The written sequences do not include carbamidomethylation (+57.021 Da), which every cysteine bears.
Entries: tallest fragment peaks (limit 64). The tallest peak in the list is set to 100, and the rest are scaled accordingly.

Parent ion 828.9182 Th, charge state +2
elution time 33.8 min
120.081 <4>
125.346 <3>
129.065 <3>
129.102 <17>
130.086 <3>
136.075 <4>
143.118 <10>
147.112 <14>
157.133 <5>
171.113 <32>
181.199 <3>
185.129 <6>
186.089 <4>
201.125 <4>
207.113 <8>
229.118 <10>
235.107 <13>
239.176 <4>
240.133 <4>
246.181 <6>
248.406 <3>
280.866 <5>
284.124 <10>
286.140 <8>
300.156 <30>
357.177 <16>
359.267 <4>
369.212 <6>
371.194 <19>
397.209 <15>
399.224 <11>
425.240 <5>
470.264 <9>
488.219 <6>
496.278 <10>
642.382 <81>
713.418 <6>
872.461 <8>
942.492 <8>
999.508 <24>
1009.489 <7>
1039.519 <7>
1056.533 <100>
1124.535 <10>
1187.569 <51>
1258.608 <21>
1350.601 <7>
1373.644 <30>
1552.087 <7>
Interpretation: VALDAMGGDNAPGEIVK - high
Precursor mass error: +1.8 ppm
Matched intensity: 79%
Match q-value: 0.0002
Source protein: Phosphate acyltransferase (plsX, B0M9W7)
Residues: 7-23
Organism: Anaerostipes caccae
Observed mass: 1655.822 Da
Marked peaks: 129.102 y1-18 | 130.086 y1-17 | 143.118 a2 | 147.112 y1 | 157.133 internal AL-28 | 171.113 b2 | 185.129 internal AL | 186.089 internal NA | 201.125 internal LD-28 | 229.118 internal LD | 246.181 y2 | 284.124 internal PGE | 300.156 internal ALD | 359.267 y3 | 371.194 internal ALDA | 397.209 internal PGEI | 399.224 b4 | 470.264 b5 | 496.278 internal PGEIV | 642.382 y6 | 713.418 y7 | 942.492 y9 | 999.508 y10 | 1056.533 y11 | 1187.569 y12 | 1258.608 y13 | 1373.644 y14

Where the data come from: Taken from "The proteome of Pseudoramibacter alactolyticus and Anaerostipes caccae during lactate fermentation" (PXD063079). Organisms in this study: Anaerostipes caccae and Pseudoramibacter alactolyticus. Sample details: material: cells; time: mid-exponential phase. Digested with trypsin. The instrument was Q Exactive, and the fragmentation method was HCD.